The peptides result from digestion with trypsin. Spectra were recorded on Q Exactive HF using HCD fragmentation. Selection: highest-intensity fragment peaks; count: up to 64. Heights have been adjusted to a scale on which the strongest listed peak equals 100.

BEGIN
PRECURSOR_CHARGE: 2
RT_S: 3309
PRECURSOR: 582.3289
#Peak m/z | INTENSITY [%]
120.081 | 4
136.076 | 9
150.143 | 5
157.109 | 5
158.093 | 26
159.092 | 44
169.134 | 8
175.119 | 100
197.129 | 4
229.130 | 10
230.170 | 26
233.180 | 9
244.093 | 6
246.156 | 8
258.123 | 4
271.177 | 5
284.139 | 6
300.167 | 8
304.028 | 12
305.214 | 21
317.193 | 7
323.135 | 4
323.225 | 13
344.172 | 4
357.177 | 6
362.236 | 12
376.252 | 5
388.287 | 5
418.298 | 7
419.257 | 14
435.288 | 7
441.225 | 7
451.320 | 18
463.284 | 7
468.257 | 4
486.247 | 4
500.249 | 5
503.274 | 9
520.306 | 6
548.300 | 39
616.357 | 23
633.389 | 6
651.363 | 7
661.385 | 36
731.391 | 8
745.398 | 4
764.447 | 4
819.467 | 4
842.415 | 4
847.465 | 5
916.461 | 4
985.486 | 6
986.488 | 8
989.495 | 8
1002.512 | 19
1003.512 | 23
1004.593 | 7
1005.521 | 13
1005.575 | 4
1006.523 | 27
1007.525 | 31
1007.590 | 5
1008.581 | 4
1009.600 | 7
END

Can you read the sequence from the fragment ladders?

Precursor m/z = 582.3289, charge = 2+, neutral mass = 1162.643 Da.

We read the y series from the C-terminus, starting from water plus a proton (19.018):
y1 175.119: +156.101 = R
y2 246.156: +71.037 = A
y3 317.193: +71.037 = A
y4 503.274: +186.081 = W
y5 616.357: +113.083 = L/I
y6 745.398: +129.041 = E
Step from the last y ion to MH+: 418.25 = N with the terminal +304.21

Reading the b ions from the N-terminus, with a proton (1.007) as the start:
b1 419.257: +418.250 = N with the terminal +304.21
b2 548.300: +129.043 = E
b3 661.385: +113.085 = L/I
b4 847.465: +186.080 = W
Spacing between the final b ion and MH+ minus water: 298.17 = a gap, left open

(tmtpro)-NELWAAR, calculated mass 1162.642 Da, is the peptide that was matched. The mass differences alone cannot distinguish L from I.

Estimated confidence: confident
Peak identities: y1 175.119, imm(W) 159.092, b2 548.300, b3 661.385, y1-NH3 158.093, y5 616.357, intact tag 305.214, b1 419.257, y2-NH3 229.130, y4 503.274, y2 246.156, y3-NH3 300.167, y3 317.193, a2 520.306, a3 633.389, b4 847.465, y1-H2O 157.109, int ELWA 500.249, int WA 258.123, y4-NH3 486.247, a4 819.467, y6 745.398